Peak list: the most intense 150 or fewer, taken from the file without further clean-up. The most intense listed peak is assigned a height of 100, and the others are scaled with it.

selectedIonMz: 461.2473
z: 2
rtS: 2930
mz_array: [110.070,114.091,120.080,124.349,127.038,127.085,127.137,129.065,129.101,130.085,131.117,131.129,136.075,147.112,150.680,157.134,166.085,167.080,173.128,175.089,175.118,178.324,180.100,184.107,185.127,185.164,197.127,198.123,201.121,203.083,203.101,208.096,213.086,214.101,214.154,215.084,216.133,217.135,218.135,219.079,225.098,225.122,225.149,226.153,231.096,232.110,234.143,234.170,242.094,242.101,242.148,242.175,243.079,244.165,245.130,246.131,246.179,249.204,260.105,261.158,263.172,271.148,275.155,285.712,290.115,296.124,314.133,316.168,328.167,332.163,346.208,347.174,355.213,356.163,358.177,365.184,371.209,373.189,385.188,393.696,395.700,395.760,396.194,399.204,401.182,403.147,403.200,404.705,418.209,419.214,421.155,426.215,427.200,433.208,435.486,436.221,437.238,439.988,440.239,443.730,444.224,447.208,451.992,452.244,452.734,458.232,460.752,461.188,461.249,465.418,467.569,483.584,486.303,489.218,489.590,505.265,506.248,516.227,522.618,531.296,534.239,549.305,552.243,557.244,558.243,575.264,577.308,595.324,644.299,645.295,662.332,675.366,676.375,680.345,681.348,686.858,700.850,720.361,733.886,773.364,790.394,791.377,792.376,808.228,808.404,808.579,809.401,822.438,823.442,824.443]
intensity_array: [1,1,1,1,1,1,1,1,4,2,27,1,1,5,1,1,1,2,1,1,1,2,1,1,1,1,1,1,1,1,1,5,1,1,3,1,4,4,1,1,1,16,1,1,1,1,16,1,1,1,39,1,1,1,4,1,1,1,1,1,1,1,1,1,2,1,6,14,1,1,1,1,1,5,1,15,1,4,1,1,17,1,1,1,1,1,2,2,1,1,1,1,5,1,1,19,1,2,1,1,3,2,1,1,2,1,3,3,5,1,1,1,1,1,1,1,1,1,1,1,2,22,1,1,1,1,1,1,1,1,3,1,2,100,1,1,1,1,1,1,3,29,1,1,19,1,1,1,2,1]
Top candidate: LQMLAMSK
P(correct): 99%
PTMs: none | Molecular formula: C39H72N10O11S2 | Mass error: -2.5 ppm | Share of listed intensity explained: 77% | Bonds covered: 7 of 7 | Observed mass: 920.480 Da | Order not fixed by the main ion series: none
Annotation: 680.345 = y6, 242.148 = b2, 791.377 = y7-NH3, 549.305 = y5, 808.404 = y7, 436.221 = y4, 395.700 = y7-H2O 2+, 225.122 = b2-NH3, 234.143 = y2, 365.184 = y3, 316.168 = internal MLA, 461.249 = p 2+, 147.112 = y1, 356.163 = b3-NH3, 373.189 = b3, 245.130 = internal ML, 129.101 = y1-H2O, 217.135 = internal ML-CO, 216.133 = y2-H2O, 790.394 = y7-H2O, 214.154 = a2, 662.332 = y6-H2O, 444.224 = internal QMLA, 452.734 = p-NH3 2+, 404.705 = y7 2+, 403.200 = internal LAMS, 130.085 = y1-NH3, 447.208 = internal MLAM, 290.115 = internal AMS, 681.348 = y6 iso1, 260.105 = internal QM, 418.209 = y4-H2O, 347.174 = y3-H2O, 185.127 = internal LA, 396.194 = y7-NH3 2+, 792.376 = y7-NH3 iso1, 275.155 = y5 2+, 531.296 = y5-H2O, 219.079 = internal MS, 809.401 = y7 iso1, 232.110 = internal QM-CO, 246.131 = internal ML iso1, 332.163 = y6-NH3 2+, 175.089 = internal AM-CO, 203.083 = internal AM, 157.134 = internal LA-CO, 452.244 = p-H2O 2+

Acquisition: Organisms in this study: Yarrowia lipolytica and Rhodotorula toruloides. Sample conditions: strain: IFO0880; material: cells; method: label-free data-dependent acquisition, Orbitrap Fusion Lumos. The protein sample was treated with trypsin for digestion. The method of fragmentation was HCD.